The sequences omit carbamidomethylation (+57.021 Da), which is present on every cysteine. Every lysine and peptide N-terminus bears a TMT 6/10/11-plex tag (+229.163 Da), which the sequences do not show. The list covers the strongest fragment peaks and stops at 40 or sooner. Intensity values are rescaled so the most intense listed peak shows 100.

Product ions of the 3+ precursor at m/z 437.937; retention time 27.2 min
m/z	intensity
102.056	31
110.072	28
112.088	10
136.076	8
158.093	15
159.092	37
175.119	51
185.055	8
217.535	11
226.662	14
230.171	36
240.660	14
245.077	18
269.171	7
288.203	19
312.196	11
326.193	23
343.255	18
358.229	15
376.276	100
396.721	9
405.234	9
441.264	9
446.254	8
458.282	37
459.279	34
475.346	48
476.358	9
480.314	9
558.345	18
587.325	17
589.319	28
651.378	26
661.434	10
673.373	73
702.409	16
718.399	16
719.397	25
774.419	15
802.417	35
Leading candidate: LHGNWVK (very strong)
PTMs: only the fixed ones
Elemental formula: C56[13C]8H100N14[15N]2O13
Calculated mass: 1310.7865 Da
Matched intensity: 37%
Backbone bonds with an ion: 6 of 6
Protein: Similar to GPI7 (Predicted) (Pigg, A6KPG3)
Position in protein: 422-428
Measured neutral mass: 1310.789 Da
Residues whose order the peaks leave open: none
Annotation:
376.276 y1
475.346 y2
343.255 b1
480.314 b2
240.660 b2++
269.171 b3++
651.378 b4
326.193 b4++
110.072 H immonium
159.092 W immonium
230.171 tag ion

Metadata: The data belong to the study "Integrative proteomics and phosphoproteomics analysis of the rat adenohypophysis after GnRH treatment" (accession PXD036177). Species sampled: Rattus norvegicus. Sample conditions: material: adenohypophysis; multiplexed conditions: negative control and GnRH (gonadorelin) treated. Cleavage enzyme: trypsin. Instrument: Q Exactive HF (fragmentation by HCD).